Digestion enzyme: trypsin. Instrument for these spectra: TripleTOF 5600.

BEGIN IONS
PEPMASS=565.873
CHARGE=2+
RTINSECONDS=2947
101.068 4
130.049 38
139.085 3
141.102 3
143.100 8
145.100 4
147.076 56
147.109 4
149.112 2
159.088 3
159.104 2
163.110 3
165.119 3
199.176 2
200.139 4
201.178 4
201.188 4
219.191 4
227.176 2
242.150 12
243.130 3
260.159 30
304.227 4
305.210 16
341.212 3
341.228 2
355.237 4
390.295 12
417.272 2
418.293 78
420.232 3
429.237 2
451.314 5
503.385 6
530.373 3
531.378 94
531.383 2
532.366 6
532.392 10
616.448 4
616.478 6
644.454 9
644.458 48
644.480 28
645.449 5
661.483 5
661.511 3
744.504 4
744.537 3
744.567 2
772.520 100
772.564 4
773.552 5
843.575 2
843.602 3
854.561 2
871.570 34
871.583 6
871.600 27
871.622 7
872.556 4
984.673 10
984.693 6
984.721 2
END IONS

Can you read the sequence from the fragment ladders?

A neutral mass of 1129.731 Da follows from the precursor at m/z 565.873 with charge 2+.

In the b series, reading runs from the N-terminus and begins at a proton (1.007):
b1 418.293: +417.286 = L/I with the terminal +304.21
b2 531.383: +113.090 = L/I
b3 644.458: +113.075 = L/I
b4 772.520: +128.062 = Q
b5 871.600: +99.080 = V
b6 984.673: +113.073 = L/I
MH+ minus water minus the last b ion: 128.06 = Q

We match the spectrum to [iTRAQ8plex]-ILIQVLQ, calculated mass 1129.738 Da. Note that the steps do not separate L from I.

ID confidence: 98%
Interpreted peaks: b4+ = 772.520, b1+ = 418.293, y1+ = 147.076, b3+ = 644.458, y1-NH3+ = 130.049, y2+ = 260.159, b5+ = 871.600, tag ion = 305.210, y2-H2O+ = 242.150, a1+ = 390.295, b6+ = 984.673, a2+ = 503.385, a3+ = 616.478, y2-NH3+ = 243.130, LI internal = 227.176, b2+ = 531.383, b5-NH3+ = 854.561